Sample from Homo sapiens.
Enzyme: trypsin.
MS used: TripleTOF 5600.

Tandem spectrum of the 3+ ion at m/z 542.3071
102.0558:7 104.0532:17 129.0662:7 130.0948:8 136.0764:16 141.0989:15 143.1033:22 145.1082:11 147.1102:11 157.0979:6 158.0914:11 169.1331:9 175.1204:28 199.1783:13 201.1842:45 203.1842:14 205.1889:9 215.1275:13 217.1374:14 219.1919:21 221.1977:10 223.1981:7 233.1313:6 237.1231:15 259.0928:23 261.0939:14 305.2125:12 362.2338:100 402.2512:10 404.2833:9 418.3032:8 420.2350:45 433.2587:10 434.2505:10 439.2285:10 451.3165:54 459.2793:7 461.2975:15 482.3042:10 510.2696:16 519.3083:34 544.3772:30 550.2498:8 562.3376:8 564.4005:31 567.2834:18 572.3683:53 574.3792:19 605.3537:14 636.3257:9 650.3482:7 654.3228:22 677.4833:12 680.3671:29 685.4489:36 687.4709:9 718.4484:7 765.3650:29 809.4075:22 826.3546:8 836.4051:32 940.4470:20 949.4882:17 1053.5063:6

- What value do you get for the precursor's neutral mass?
  Taking the proton mass 1.00728 off the m/z and then multiplying by 3 gives 1623.899 Da.

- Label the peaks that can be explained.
  104.05 [M immonium]; 136.08 [Y immonium]; 158.09 [y1-NH3]; 175.12 [y1]; 305.21 [cleaved tag]; 362.23 [b1]; 439.23 [y3]; 459.28 [b2]; 544.38 [a3]; 550.25 [y4-NH3]; 567.28 [y4]; 572.37 [b3]; 680.37 [y5]; 685.45 [b4]; 809.41 [y6]; 940.45 [y7]

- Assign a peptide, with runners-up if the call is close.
  #1 [+304.2054]-GPILMELQTYR (prob. 99%)

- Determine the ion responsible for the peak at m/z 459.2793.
  Peak m/z 459.2793 -> b2: the first 2 residues (GP), charge 1+.